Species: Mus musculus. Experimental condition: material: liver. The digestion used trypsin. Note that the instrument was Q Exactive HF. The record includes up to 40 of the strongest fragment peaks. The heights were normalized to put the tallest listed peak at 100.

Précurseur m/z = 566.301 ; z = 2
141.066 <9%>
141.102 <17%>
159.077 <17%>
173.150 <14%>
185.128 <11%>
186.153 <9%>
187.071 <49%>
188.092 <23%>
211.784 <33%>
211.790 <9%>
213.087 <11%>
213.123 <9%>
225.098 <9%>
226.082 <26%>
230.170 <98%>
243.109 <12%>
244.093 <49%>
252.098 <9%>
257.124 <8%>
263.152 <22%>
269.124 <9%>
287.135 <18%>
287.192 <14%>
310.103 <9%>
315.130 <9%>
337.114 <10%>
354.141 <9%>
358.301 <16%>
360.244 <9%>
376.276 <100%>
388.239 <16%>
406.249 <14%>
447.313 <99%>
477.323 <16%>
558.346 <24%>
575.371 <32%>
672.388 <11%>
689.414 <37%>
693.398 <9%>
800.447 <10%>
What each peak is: 159.077 a2, 187.071 b2, 226.082 b3-18, 230.170 whole tag, 243.109 int QN, 244.093 b3, 257.124 int GAQ, 287.135 a4, 315.130 b4, 376.276 y1, 447.313 y2, 558.346 y3-17, 575.371 y3, 672.388 y4-17, 689.414 y4, 800.447 y5-17
Proposed peptide: GEGAQNQAK[TMT6plex]
Estimated confidence: near certain, 99%
Modified residues: a TMT 6/10/11-plex tag on K9; Chemical formula: C43[13C]4H79N14[15N]O17; Bond coverage: 7 of 8; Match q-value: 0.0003; Source protein: Ribosome-binding protein 1 (Rrbp1, Q99PL5); Species: Mus musculus; Measured neutral mass: 1130.587 Da; Order taken from the database: G1-E2